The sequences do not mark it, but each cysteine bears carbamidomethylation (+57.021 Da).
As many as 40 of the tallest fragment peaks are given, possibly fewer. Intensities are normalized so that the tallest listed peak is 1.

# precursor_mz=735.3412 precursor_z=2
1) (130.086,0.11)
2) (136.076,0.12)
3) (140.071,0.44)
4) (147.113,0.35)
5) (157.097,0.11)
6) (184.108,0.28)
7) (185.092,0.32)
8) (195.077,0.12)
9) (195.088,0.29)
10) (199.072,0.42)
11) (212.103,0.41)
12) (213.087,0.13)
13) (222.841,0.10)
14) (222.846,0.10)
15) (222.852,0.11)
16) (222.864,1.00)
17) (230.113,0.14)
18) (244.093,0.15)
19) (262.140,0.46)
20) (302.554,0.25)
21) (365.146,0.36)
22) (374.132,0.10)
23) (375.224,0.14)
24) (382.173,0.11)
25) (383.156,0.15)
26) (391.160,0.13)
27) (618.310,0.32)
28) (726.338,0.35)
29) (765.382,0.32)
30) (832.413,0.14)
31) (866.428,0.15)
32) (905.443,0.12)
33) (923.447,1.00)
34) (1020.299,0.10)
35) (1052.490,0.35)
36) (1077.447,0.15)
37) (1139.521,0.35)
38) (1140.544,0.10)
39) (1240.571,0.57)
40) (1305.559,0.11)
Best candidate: QTTSEGTFNELDK
Chance of being right: 99%
Alternative assignments: nothing close
Matched intensity: 55%; Bond coverage: 10 of 12; Order taken from the database: Q1-T2, N9-E10
What each peak is: {"147.113": "y1 +K", "262.140": "y2 +D", "375.224": "y3 +L", "618.310": "y5 +NE", "765.382": "y6 +F", "866.428": "y7 +T", "923.447": "y8 +G", "1052.490": "y9 +E", "1139.521": "y10 +S", "1240.571": "y11 +T", "230.113": "b2 +QT", "130.086": "y1-NH3", "905.443": "y8-H2O", "212.103": "b2-H2O", "213.087": "b2-NH3", "1077.447": "b10-H2O", "1305.559": "b12-H2O", "726.338": "p-H2O²⁺", "244.093": "internal NE", "391.160": "internal FNE"}

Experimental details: Species of origin: Cajanus cajan. Sample details: material: leaf. Digestion enzyme: trypsin. Instrument used: Q Exactive HF.